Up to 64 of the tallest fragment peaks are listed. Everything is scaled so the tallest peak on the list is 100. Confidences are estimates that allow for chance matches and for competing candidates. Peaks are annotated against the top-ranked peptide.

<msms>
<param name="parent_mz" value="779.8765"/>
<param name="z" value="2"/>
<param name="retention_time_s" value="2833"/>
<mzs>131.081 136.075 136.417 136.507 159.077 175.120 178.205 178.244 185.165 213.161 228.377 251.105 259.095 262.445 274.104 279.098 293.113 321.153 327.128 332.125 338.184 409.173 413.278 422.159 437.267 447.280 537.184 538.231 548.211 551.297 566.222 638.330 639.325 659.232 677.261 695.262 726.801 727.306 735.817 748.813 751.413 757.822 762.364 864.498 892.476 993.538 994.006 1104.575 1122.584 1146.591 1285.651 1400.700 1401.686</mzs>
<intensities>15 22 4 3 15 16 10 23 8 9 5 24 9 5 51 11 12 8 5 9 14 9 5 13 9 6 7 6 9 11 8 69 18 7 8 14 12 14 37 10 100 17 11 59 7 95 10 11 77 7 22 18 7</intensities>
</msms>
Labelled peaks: 175.12 -> y1 | 338.18 -> y2 | 551.30 -> y4 | 638.33 -> y5 | 751.41 -> y6 | 864.50 -> y7 | 993.54 -> y8 | 1122.58 -> y9 | 1285.65 -> y10 | 159.08 -> b2 | 274.10 -> b3 | 1104.58 -> y9-H2O | 131.08 -> a2 | 251.11 -> DY-CO internal | 259.10 -> EE internal | 279.10 -> DY internal | 293.11 -> YE internal | 422.16 -> YEE internal | 537.18 -> DYEE internal | 136.08 -> imm. Y
Shortlist:
- SADYEEIISNVYR (confidence 99%)
Formula: C68H103N17O25; Precursor error: +4.7 ppm; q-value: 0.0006; Observed mass: 1557.738 Da

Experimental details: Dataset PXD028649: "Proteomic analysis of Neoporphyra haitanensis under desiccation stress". The sample material stems from Pyropia haitanensis. Sample conditions: material: thalli; treatment: hydrated (control). Cleavage enzyme: trypsin. Measured on Orbitrap Fusion Lumos (HCD).